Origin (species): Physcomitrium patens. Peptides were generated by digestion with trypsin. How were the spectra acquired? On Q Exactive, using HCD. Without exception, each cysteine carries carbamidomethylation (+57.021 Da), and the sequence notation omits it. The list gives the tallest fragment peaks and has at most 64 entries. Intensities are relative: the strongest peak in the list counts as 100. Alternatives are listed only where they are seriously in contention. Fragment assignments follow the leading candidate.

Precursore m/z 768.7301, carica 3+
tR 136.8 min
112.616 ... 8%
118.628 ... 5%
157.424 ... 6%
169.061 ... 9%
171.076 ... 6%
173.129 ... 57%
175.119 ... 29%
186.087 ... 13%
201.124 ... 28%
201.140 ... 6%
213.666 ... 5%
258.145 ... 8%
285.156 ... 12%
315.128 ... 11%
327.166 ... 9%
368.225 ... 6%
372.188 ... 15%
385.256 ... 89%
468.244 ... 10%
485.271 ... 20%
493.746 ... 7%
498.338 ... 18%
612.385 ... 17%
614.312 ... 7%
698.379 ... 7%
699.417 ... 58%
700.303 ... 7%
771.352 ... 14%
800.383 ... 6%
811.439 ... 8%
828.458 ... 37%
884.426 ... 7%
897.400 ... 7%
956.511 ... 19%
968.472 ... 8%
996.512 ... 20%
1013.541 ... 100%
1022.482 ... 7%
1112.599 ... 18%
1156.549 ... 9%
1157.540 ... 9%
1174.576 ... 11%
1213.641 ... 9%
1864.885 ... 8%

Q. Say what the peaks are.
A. [(175.12, "y(1)"), (385.26, "y(3)"), (498.34, "y(4)"), (612.39, "y(5)"), (699.42, "y(6)"), (828.46, "y(7)"), (956.51, "y(8)"), (1013.54, "y(9)"), (1112.60, "y(10)"), (1213.64, "y(11)"), (201.12, "b(2)"), (258.15, "b(3)"), (372.19, "b(4)"), (485.27, "b(5)"), (614.31, "b(6)"), (368.23, "y(3)-NH3"), (811.44, "y(7)-NH3"), (996.51, "y(9)-NH3"), (468.24, "b(5)-NH3"), (1174.58, "b(12)-H2O"), (173.13, "a(2)"), (186.09, "int GQ"), (285.16, "int LGN"), (315.13, "int GQE")]

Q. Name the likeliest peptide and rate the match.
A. SLGNIETTSTSTVGQESNLPLR 0.99